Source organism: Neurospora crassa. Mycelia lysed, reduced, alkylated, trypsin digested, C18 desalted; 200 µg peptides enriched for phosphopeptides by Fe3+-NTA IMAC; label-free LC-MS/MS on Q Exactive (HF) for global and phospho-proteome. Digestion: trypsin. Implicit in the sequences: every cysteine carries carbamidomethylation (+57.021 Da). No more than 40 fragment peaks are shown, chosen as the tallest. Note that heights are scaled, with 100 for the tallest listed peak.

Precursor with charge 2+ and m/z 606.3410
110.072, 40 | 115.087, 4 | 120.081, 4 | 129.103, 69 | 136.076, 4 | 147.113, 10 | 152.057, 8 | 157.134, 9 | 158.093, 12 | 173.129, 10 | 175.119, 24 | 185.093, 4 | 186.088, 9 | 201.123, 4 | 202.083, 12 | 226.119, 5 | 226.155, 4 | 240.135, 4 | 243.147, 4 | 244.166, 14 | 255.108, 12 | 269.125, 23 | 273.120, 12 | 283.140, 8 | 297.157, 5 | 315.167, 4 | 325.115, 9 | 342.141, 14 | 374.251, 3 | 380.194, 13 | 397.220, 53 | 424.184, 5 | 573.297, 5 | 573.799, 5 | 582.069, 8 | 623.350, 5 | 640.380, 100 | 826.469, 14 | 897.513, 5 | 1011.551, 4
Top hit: ISNASVPGNKPK
Certainty: 0.99
Modifications: none | Calculated mass: 1210.6670 Da | Intensity explained: 62% | Taxon: Neurospora crassa | Measured neutral mass: 1210.667 Da
Fragment ions: 129.103 -> y1-H2O; 147.113 -> y1; 173.129 -> a2; 201.123 -> b2; 226.155 -> y2-H2O; 244.166 -> y2; 255.108 -> SNA-H2O internal; 269.125 -> PGN internal; 273.120 -> SNA internal; 297.157 -> b3-H2O; 315.167 -> b3; 397.220 -> PGNK internal; 623.350 -> y6-NH3; 640.380 -> y6; 826.469 -> y8; 897.513 -> y9; 1011.551 -> y10